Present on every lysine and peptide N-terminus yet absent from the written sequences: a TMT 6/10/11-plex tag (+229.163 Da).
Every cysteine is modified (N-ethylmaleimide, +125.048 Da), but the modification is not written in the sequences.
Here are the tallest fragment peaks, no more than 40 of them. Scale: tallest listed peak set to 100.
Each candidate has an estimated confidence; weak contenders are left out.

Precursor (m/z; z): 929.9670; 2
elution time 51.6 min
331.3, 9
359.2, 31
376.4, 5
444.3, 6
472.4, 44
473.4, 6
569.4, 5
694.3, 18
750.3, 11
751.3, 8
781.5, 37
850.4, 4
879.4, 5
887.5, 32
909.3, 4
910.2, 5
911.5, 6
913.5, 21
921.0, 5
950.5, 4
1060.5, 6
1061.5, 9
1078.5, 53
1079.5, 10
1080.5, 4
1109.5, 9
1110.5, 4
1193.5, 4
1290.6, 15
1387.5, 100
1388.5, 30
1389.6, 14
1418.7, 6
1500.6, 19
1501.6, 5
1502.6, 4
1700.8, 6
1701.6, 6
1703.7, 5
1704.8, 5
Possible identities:
#1 ELPPDQAEYCIAR | 99%
Formula: C79[13C]4H128N19[15N]O26S; Theoretical neutral mass: 1857.9134 Da; Share of listed intensity explained: 76%; Bonds covered: 7 of 12; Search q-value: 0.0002; Precursor neutral mass: 1857.919 Da; Stretches of unproven order: E1-L2, Y9-R13
Matched peaks:
331.3, 9 <a1>
359.2, 31 <y3 or b1>
376.4, 5 <?>
444.3, 6 <a2>
472.4, 44 <b2>
473.4, 6 <b2+i>
569.4, 5 <b3>
694.3, 18 <y11²⁺>
750.3, 11 <y5>
751.3, 8 <?>
781.5, 37 <b5>
850.4, 4 <?>
879.4, 5 <y6>
887.5, 32 <?>
909.3, 4 <?>
910.2, 5 <?>
911.5, 6 <?>
913.5, 21 <?>
921.0, 5 <precursor-H2O²⁺>
950.5, 4 <y7>
1060.5, 6 <y8-H2O>
1061.5, 9 <y8-NH3>
1078.5, 53 <y8>
1079.5, 10 <y8+i>
1080.5, 4 <?>
1109.5, 9 <b8>
1110.5, 4 <b8+i>
1193.5, 4 <y9>
1290.6, 15 <y10>
1387.5, 100 <y11>
1388.5, 30 <y11+i>
1389.6, 14 <?>
1418.7, 6 <?>
1500.6, 19 <y12 or b10>
1501.6, 5 <?>
1502.6, 4 <?>
1700.8, 6 <?>
1701.6, 6 <?>
1703.7, 5 <?>
1704.8, 5 <?>

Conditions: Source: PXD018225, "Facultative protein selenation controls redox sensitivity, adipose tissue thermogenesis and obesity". Sample species: Mus musculus. Digestion: trypsin. MS2 spectra: CID, acquired on LTQ Orbitrap Velos. Expect fragment mass errors of up to 0.5 m/z.